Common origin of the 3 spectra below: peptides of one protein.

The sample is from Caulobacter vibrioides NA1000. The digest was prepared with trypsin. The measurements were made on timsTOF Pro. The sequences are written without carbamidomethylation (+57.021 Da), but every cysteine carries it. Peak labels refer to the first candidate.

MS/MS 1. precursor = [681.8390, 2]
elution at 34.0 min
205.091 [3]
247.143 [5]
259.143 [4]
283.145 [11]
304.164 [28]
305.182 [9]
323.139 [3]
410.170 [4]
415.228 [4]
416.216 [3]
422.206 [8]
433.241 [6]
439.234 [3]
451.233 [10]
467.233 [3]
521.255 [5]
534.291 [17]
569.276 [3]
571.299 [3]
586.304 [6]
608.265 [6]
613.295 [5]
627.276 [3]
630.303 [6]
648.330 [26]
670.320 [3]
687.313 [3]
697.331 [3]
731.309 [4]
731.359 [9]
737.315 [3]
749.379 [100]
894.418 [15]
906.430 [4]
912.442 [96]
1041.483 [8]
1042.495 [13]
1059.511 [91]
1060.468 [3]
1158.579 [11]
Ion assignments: 247.14 -> internal-FV, 304.16 -> b3, 305.18 -> y3, 415.23 -> y4-H2O, 416.22 -> y4-NH3, 433.24 -> y4, 451.23 -> b4, 521.26 -> y9-H2O++, 534.29 -> y5, 648.33 -> y6, 697.33 -> b6-H2O, 749.38 -> y7, 912.44 -> y8, 1059.51 -> y9, 1158.58 -> y10
Ranking:
* GFVFYTNTQSAK, 0.99

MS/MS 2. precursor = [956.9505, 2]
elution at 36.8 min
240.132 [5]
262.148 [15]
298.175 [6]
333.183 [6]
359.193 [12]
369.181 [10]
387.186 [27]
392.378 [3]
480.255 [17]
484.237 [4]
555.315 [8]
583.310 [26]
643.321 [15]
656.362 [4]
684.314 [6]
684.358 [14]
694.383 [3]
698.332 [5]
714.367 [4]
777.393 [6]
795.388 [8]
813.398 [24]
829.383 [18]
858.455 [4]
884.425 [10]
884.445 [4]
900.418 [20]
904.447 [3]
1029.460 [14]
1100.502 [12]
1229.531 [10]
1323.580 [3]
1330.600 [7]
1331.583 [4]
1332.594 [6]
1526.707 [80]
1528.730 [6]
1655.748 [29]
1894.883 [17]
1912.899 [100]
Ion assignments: 240.13 -> b3-H2O, 262.15 -> y2, 298.18 -> internal-PVT, 333.18 -> y3, 359.19 -> a4, 369.18 -> b4-H2O, 387.19 -> b4, 480.26 -> y4, 484.24 -> b5, 555.32 -> a6, 583.31 -> b6, 643.32 -> y5, 656.36 -> a7, 684.36 -> b7, 714.37 -> y6, 795.39 -> b8-H2O, 813.40 -> b8, 829.38 -> y7, 884.45 -> b9, 900.42 -> y8, 1029.46 -> y9, 1100.50 -> y10, 1229.53 -> y11, 1330.60 -> y12, 1526.71 -> y14, 1655.75 -> y15, 1912.90 -> precursor
Ranking:
* GTVEPVTEAEADAYFASR, 0.99

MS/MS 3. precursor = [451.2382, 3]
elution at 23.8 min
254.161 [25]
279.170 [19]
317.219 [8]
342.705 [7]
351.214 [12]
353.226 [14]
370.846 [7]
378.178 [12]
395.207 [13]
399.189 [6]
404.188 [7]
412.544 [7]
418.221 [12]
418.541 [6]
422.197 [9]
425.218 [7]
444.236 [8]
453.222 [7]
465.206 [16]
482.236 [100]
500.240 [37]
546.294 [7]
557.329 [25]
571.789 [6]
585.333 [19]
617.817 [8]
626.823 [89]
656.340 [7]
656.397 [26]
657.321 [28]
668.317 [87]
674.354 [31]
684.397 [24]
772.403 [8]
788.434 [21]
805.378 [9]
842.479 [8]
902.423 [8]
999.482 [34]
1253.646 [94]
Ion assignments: 254.16 -> internal-PR, 342.71 -> b6++, 351.21 -> internal-PRP, 353.23 -> b3, 378.18 -> y3-NH3, 395.21 -> y3, 465.21 -> y4-NH3, 482.24 -> y4, 500.24 -> y8++, 617.82 -> y10-H2O++, 626.82 -> y10++, 656.40 -> a6, 668.32 -> y5, 684.40 -> b6, 805.38 -> y6, 902.42 -> y7, 999.48 -> y8
Ranking:
* VPRPPHWSGYR, 0.99

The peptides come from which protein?
Pyridoxine/pyridoxamine 5'-phosphate oxidase (pdxH, B8H292).

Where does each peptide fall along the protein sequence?
GFVFYTNTQSAK (82-93), GTVEPVTEAEADAYFASR (120-137), VPRPPHWSGYR (176-186).

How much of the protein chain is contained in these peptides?
41 of 222 amino acid residues (18%).